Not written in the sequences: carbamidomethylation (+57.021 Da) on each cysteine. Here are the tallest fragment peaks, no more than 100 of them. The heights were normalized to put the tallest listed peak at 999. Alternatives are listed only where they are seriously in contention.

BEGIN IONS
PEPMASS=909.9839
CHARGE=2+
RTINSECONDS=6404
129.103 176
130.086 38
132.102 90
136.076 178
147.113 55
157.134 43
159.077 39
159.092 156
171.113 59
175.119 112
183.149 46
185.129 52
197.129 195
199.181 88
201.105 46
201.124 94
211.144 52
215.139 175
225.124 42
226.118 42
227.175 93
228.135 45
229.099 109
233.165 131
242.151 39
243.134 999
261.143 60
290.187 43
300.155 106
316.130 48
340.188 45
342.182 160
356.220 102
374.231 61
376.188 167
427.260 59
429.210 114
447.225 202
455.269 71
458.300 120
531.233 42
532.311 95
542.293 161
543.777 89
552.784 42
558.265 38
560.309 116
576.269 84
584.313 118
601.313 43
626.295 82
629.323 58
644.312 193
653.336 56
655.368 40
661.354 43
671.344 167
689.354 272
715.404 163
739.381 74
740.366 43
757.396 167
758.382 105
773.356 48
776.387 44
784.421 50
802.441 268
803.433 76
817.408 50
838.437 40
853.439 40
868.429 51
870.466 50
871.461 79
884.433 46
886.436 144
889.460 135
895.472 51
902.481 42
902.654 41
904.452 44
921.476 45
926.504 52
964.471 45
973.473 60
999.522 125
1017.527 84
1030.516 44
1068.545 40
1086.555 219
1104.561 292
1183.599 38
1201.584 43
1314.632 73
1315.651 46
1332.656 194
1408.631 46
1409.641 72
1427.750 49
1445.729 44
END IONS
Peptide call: FLDALELSQSPMLLEL
How sure: 0.99
Modified residues: none; Error: +2.6 ppm; Cleavages seen: 12 of 15; Protein match: DNA-dependent protein kinase catalytic subunit (PRKDC, P78527); Residues: 1746-1761; Taxon: Homo sapiens; Specificity: one end was not made by the enzyme
Assigned peaks: {"132.10": "y1", "157.13": "int. AL-CO", "185.13": "int. AL", "199.18": "int. LL-CO", "201.11": "int. PM-CO", "201.12": "int. LS", "227.18": "int. LL", "229.10": "int. PM", "233.17": "a2", "243.13": "y2-H2O", "261.14": "y2", "300.16": "int. LDA", "356.22": "y3-H2O", "374.23": "y3", "376.19": "b3", "429.21": "b4-H2O", "447.23": "b4", "455.27": "int. PMLL", "532.31": "a5", "542.29": "b5-H2O", "560.31": "b5", "584.31": "int. PMLLE", "661.35": "a6", "671.34": "b6-H2O", "689.35": "b6", "715.40": "y6", "784.42": "b7-H2O", "802.44": "b7", "871.46": "b8-H2O", "889.46": "b8", "999.52": "b9-H2O", "1017.53": "b9", "1086.56": "b10-H2O", "1104.56": "b10", "1183.60": "b11-H2O", "1314.63": "b12-H2O", "1332.66": "b12", "1427.75": "b13-H2O", "1445.73": "b13"}

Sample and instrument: The sample was taken from Homo sapiens. Experimental condition: material: cells; extract: anti-Flag immunoprecipitation. Digested with trypsin. These are HCD spectra acquired on Q Exactive HF.